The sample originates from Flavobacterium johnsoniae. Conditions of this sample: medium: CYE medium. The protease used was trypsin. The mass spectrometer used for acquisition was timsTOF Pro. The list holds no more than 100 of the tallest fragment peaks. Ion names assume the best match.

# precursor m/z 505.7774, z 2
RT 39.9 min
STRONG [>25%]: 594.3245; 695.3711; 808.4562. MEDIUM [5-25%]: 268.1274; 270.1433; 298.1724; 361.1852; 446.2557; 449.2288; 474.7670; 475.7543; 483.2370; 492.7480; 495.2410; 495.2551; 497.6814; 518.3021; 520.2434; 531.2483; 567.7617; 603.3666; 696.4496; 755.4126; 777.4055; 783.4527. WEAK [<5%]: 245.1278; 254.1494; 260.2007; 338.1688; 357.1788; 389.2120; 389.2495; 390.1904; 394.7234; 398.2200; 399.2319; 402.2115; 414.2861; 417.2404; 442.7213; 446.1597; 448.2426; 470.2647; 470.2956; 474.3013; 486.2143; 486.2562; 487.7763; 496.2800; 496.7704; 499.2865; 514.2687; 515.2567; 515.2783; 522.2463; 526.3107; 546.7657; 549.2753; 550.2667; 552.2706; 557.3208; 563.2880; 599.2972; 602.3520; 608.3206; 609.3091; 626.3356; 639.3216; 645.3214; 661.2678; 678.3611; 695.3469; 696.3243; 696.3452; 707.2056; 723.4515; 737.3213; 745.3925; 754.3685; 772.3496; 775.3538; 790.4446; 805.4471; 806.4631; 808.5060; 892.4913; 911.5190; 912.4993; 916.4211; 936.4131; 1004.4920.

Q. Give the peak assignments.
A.
| m/z | ion |
|---|---|
| 495.2551 | y4 |
| 594.3245 | y5 |
| 695.3711 | y6 |
| 808.4562 | y7 |
| 790.4446 | y7-H2O |
| 298.1724 | b3-H2O |
| 496.7704 | precursor-H2O²⁺ |

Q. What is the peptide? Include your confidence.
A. TTLTVNSFK
Posterior probability: 98%

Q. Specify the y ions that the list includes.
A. y4, y5, y6 and y7.